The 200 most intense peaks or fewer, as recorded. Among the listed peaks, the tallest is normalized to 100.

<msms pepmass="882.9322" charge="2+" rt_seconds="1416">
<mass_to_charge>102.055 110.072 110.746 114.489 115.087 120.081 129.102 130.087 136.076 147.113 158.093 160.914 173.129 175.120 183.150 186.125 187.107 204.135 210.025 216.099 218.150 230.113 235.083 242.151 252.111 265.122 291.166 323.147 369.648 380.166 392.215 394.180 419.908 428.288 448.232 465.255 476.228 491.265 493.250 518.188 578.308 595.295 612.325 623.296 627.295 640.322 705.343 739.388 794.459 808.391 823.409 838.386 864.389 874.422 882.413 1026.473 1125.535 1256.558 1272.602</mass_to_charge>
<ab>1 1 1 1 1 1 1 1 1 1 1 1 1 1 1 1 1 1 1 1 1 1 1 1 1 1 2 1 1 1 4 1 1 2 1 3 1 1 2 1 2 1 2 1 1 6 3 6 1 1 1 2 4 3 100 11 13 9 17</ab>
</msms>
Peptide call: LGANHFVTW[Dioxidation]ESVTSGK
Probability: 85%
Modifications: dioxidation on W9; Theoretical neutral mass: 1763.8479 Da; Precursor mass error: +1.1 ppm; Intensity explained: 43%; Stretches of unproven order: L1-A3, T8-E10, S11-V12
Peaks accounted for:
| m/z | ion |
|---|---|
| 102.055 | Imm-E |
| 110.072 | Imm-H |
| 120.081 | Imm-F |
| 129.102 | y1-H2O |
| 130.087 | y1-NH3 |
| 147.113 | y1 |
| 186.125 | y2-H2O |
| 187.107 | y2-NH3 |
| 204.135 | y2 |
| 242.151 | b3 |
| 252.111 | internal NH |
| 291.166 | y3 |
| 323.147 | internal ANH |
| 380.166 | internal GANH |
| 392.215 | y4 |
| 465.255 | a5 |
| 476.228 | b5-NH3 |
| 493.250 | b5 |
| 578.308 | y6 |
| 612.325 | a6 |
| 623.296 | b6-NH3 |
| 640.322 | b6 |
| 705.343 | y12²⁺ |
| 739.388 | b7 |
| 823.409 | b8-NH3 |
| 874.422 | parent-NH3²⁺ |
| 1026.473 | y9 |
| 1125.535 | y10 |
| 1256.558 | b11-H2O |
| 1272.602 | y11 |

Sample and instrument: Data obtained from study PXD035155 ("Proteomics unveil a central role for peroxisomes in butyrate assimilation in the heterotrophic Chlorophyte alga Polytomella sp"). Sample: Polytomella sp. SAG 198.80. Experimental condition: strain: SAG 198.80; material: cells; medium: HBP medium with butyrate (1 gC/L); time: exponential growth phase. Peptides were produced with trypsin as the protease. Instrument used: Q Exactive HF.